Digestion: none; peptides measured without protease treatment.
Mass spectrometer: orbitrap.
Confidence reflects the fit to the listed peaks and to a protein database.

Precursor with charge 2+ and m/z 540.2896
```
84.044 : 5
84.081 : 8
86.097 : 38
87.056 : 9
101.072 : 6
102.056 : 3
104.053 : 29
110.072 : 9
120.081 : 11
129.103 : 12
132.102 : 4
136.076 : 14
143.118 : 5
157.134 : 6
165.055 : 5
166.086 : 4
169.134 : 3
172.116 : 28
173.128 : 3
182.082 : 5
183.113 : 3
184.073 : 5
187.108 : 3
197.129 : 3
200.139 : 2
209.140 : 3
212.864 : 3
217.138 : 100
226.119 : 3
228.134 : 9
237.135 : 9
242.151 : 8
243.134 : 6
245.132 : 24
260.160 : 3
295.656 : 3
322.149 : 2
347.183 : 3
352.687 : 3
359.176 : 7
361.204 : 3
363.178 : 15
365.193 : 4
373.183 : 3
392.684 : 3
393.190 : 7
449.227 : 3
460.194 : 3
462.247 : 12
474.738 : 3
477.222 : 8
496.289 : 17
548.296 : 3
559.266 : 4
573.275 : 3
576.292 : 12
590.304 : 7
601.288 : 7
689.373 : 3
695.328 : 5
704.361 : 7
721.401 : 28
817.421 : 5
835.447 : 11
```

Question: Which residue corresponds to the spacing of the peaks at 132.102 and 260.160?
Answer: Spacing 128.058 -> glutamine (Q), residue mass 128.059.

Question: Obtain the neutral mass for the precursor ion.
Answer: 1078.565 Da = 2 × (m/z − 1.00728).

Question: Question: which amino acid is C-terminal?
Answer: Leucine or isoleucine (L/I)

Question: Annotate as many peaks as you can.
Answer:
132.102 → y1 +L
260.160 → y2 +Q
496.289 → y4 +HV
721.401 → y6 +PQ
361.204 → y6++
835.447 → y7 +N
245.132 → b2 +ML
359.176 → b3 +N
474.738 → b8++
242.151 → y2-H2O
243.134 → y2-NH3
352.687 → y6-NH3++
217.138 → a2
200.139 → internal LN-CO
209.140 → internal HV-CO
226.119 → internal PQ
228.134 → internal LN
237.135 → internal HV
363.178 → internal PQH
365.193 → internal QHV
462.247 → internal PQHV
477.222 → internal NPQH
590.304 → internal PQHVQ
84.044 → immonium Q-NH3
86.097 → immonium L/I
87.056 → immonium N
101.072 → immonium Q
104.053 → immonium M
110.072 → immonium H

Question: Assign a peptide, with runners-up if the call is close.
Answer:
  MLNPQHVQL, very strong, 99%

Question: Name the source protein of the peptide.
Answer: Polycomb group RING finger protein 1 (PCGF1, Q9BSM1), residues 212 to 220.